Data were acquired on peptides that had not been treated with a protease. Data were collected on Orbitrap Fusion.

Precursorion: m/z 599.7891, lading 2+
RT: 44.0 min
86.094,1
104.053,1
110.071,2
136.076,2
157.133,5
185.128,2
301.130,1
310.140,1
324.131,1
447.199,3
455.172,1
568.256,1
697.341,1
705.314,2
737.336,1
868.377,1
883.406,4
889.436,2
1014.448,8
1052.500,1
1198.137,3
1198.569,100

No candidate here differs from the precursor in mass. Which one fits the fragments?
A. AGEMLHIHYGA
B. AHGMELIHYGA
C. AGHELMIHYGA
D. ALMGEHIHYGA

Selected: D, ALMGEHIHYGA. Matched b and y fragment ions: 5 for A, 4 for B, 4 for C and 8 for D.

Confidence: 99%
Identified fragments: 86.094 -> imm L/I | 104.053 -> imm M | 110.071 -> imm H | 136.076 -> imm Y | 157.133 -> a2 | 185.128 -> b2 | 310.140 -> y3 | 324.131 -> int GEH | 447.199 -> y4 | 455.172 -> int MGEH | 697.341 -> y6 | 883.406 -> y8 | 889.436 -> b8 | 1014.448 -> y9 | 1052.500 -> b9 | 1198.569 -> prec